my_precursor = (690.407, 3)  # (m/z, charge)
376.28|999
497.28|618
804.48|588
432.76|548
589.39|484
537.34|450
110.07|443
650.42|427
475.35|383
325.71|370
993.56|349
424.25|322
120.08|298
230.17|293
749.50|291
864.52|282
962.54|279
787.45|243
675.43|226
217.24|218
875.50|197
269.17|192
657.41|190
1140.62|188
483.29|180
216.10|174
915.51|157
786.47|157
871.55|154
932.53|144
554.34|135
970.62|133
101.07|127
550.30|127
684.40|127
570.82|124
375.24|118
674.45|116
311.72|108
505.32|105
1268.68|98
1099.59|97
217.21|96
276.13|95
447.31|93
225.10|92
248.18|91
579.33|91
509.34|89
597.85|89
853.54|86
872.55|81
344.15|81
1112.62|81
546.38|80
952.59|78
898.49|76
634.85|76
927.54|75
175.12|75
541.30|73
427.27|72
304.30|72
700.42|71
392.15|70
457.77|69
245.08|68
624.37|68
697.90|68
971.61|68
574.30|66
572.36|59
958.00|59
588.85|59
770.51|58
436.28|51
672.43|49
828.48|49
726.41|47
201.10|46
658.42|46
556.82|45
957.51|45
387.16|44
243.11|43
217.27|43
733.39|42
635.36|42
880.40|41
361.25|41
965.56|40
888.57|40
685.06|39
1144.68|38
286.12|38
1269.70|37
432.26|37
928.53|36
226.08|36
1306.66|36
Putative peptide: [+229.1629]-VVTQITVHSAEGLEK[+229.1629]
Estimated probability: 0.99
Calculated mass: 2068.1934 Da | Share of listed intensity explained: 35% | Bonds covered: 11 of 14 | From protein: Calpain-6 (Capn6, O88501) | Taxon: Rattus norvegicus | Measured neutral mass: 2068.199 Da | Residues whose order the peaks leave open: V1-Q4
Ion assignments: 376.28 y1 | 804.48 y5 | 110.07 imm. H | 230.17 tag ion | 962.54 y7 | 787.45 y5-NH3 | 675.43 y4 | 875.50 y6 | 657.41 b4 | 786.47 y5-H2O | 871.55 b6 | 554.34 b8++ | 970.62 b7 | 101.07 imm. Q | 550.30 y8++ | 684.40 prec-H2O+++ | 505.32 y2 | 1099.59 y8 | 597.85 b9++ | 853.54 b6-H2O | 952.59 b7-H2O | 541.30 y8-H2O++ | 624.37 b10-H2O++ | 697.90 b11++ | 588.85 b9-H2O++ | 770.51 b5 | 726.41 b12++
Likely co-fragmented peptide: [+229.1629]-GHILVDEFQNTNVK[+229.1629] [z=3] - 424.25 b2 | 475.35 y2 | 537.34 b3 | 589.39 y3 | 650.42 b4 | 864.52 b6 | 993.56 b7 | 1140.62 b8 | 1268.68 b9

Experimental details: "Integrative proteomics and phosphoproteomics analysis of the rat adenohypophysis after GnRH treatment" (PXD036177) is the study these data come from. The sample was prepared from Rattus norvegicus. The sample: material: adenohypophysis; multiplexed conditions: negative control and GnRH (gonadorelin) treated. Protease: trypsin. Acquisition details: instrument Q Exactive HF, fragmentation HCD.